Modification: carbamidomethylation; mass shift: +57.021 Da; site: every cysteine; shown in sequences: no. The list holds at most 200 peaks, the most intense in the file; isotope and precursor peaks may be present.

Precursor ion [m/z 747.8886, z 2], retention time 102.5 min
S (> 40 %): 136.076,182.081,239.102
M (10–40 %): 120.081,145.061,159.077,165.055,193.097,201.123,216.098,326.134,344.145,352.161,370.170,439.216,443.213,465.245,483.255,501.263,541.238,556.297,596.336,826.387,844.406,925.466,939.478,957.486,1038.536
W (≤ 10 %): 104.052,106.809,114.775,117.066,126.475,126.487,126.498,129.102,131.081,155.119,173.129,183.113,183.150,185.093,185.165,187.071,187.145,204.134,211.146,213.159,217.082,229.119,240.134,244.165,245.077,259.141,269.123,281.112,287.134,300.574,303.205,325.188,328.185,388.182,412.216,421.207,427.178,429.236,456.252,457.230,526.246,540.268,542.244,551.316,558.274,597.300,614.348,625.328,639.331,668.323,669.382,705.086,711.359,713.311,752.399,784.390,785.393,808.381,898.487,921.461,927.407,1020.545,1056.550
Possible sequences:
  SAGATIIDDLVLSGY	99%
Modifications: none | Formula: C66H107N15O24 | Calculated monoisotopic mass: 1493.7613 Da | Error: +0.9 ppm | From protein: Amidase domain-containing protein (SMACR_00502, A0A8S9A442) | Species: Sordaria macrospora | Observed mass: 1493.763 Da | Cleavage: one end was not made by the enzyme | Stretches of unproven order: S1-A2
Peaks accounted for:
y1 182.081
y2 239.102
Imm-Y 136.076
y3 326.134
b6-H2O 483.255
b10-H2O 939.478
b9 844.406
int(IDD) 344.145
int(DDLV) 443.213
b3 216.098
b10 957.486
b5-H2O 370.170
int(LS) 201.123
b9-H2O 826.387
y4 439.216
b11-H2O 1038.536
b7-H2O 596.336
b2 159.077
b6 501.263
int(SG) 145.061
int(IIDD) 457.230
b4 287.134
int(LS-CO) 173.129
a2 131.081
b5 388.182
int(LV-CO) 185.165
b11 1056.550
y4-H2O 421.207
b8-H2O 711.359
int(LS-H2O) 183.113
int(DLV) 328.185
b4-H2O 269.123
int(SG-CO) 117.066
a4 259.141
b7 614.348
int(LV) 213.159
int(ID) 229.119

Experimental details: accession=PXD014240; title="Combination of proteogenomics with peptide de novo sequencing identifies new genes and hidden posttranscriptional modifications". The sample material stems from Sordaria macrospora. Sample conditions: strain: R19027 (wild type); genotype: wild type; genome: PRJNA391581; material: mycelium; time: 7 days; medium: BMM liquid medium; method: trypsin digestion, pH 8. The proteins were cleaved with trypsin.